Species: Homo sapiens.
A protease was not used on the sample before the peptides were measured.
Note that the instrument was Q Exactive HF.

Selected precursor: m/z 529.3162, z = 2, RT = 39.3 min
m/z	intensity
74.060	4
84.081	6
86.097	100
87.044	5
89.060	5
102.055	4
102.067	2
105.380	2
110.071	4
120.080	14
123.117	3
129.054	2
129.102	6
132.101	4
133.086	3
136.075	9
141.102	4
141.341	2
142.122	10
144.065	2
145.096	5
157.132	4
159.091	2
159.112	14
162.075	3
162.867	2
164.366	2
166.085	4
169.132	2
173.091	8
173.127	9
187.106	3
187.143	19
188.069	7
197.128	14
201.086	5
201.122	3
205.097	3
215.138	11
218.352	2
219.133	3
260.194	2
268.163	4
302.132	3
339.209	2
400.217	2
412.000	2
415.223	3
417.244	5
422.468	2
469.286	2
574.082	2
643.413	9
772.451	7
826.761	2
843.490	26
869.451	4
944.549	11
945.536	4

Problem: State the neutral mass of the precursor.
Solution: Multiplying (m/z − 1.00728) by 2 gives a neutral mass of 1056.618 Da.

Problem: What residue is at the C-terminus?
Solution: Leucine or isoleucine (L/I).

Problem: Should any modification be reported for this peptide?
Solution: No modification to report.

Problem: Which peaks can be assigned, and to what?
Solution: 132.10 = y1; 417.24 = y3; 643.41 = y5; 772.45 = y6; 843.49 = y7; 944.55 = y8; 215.14 = b2; 415.22 = b4; 400.22 = y3-NH3; 197.13 = b2-H2O; 268.16 = b3-H2O; 187.14 = a2; 145.10 = int. TA-CO; 173.09 = int. TA; 201.09 = int. AE; 302.13 = int. TAE; 74.06 = imm. T; 86.10 = imm. L/I; 102.06 = imm. E; 945.54 = y8 iso1

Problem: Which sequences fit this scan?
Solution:
* ITAEILREL (very high)

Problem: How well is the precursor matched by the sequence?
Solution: Since the calculated m/z is 529.3162, the error works out to -0.1 ppm.